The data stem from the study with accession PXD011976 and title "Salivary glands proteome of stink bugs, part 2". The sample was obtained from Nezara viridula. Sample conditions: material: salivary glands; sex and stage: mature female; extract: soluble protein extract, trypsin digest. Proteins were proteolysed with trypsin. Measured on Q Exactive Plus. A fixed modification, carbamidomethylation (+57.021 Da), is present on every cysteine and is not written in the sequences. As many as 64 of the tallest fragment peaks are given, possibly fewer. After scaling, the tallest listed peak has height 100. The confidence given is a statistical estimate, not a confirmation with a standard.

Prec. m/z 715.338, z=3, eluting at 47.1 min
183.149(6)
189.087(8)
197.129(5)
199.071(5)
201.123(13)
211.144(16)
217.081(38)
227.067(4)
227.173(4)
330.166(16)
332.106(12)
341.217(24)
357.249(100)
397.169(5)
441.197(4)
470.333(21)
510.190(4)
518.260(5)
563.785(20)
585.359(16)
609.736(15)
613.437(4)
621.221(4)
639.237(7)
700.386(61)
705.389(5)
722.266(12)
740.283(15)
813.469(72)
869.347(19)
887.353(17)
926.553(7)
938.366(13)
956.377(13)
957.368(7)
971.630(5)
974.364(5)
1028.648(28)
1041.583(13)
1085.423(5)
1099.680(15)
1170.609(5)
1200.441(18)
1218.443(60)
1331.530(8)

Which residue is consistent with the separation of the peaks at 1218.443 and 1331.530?
For a gap of 113.087, the match is leucine or isoleucine (L/I), with residue mass 113.084.

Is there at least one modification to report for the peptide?
Negative.

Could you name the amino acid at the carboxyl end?
Lysine (K).

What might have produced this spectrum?
ENEHETFSEDIIDDIPLK (prob. 99%)

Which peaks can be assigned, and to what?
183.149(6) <internal-IP-CO>
189.087(8) <internal-SE-CO>
197.129(5) <?>
199.071(5) <internal-SE-H2O>
201.123(13) <?>
211.144(16) <internal-IP>
217.081(38) <internal-SE>
227.067(4) <b_2-NH3>
227.173(4) <internal-II>
330.166(16) <?>
332.106(12) <internal-SED>
341.217(24) <?>
357.249(100) <y_3>
397.169(5) <?>
441.197(4) <internal-DDIP>
470.333(21) <y_4>
510.190(4) <b_4>
518.260(5) <?>
563.785(20) <?>
585.359(16) <y_5>
609.736(15) <b_10²⁺>
613.437(4) <?>
621.221(4) <b_5-H2O>
639.237(7) <b_5>
700.386(61) <y_6>
705.389(5) <?>
722.266(12) <b_6-H2O>
740.283(15) <b_6>
813.469(72) <y_7>
869.347(19) <b_7-H2O>
887.353(17) <b_7>
926.553(7) <y_8>
938.366(13) <?>
956.377(13) <b_8-H2O>
957.368(7) <b_8-NH3>
971.630(5) <?>
974.364(5) <?>
1028.648(28) <?>
1041.583(13) <y_9>
1085.423(5) <b_9-H2O>
1099.680(15) <?>
1170.609(5) <y_10>
1200.441(18) <b_10-H2O>
1218.443(60) <b_10>
1331.530(8) <b_11>

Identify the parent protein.
Ribosome biogenesis protein BOP1 homolog (NEZAVI_LOCUS8716, A0A9P0HCD5), residues 21 to 38.

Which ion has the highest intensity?
The peak at m/z 357.249 is the ion y_3, which here means the last 3 residues (PLK), charge 1+.

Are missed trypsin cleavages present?
Count: 0.

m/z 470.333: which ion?
m/z 470.333 corresponds to y_4, i.e. the last 4 residues (IPLK), charge 1+.